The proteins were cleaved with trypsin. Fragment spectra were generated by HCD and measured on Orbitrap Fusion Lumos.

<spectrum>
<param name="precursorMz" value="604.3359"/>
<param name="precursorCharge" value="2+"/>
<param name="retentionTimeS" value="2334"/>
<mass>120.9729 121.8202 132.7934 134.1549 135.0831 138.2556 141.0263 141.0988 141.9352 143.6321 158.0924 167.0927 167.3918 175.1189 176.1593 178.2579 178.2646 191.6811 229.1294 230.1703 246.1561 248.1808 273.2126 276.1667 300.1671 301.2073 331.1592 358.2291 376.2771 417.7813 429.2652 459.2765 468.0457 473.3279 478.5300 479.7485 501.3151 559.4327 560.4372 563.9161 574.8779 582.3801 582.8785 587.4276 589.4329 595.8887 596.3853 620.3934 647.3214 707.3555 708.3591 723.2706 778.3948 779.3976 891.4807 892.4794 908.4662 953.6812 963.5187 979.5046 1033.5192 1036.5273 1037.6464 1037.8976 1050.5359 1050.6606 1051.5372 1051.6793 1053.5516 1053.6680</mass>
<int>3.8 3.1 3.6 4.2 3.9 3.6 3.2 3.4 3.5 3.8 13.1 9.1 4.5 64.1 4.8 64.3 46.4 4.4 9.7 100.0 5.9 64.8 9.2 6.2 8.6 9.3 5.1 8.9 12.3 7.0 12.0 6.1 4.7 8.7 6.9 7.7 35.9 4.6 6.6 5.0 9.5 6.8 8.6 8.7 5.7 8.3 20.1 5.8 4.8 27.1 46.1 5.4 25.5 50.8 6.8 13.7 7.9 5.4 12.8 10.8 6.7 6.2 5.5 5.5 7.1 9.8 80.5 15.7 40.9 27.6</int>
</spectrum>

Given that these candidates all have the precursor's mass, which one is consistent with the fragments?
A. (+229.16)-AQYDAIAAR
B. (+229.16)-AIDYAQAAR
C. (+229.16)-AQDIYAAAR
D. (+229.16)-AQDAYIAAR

Candidate A. Matches among the b and y ions: 9 for A, 4 for B, 6 for C and 7 for D.

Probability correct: 0.99
Peak annotations:
ion	m/z
y1-NH3	158.0924
y1	175.1189
y2-NH3	229.1294
cleaved tag	230.1703
y2	246.1561
a1	273.2126
y3-NH3	300.1671
b1	301.2073
b2	429.2652
y5	501.3151
b4	707.3555
b5	778.3948
y7	779.3976
b6	891.4807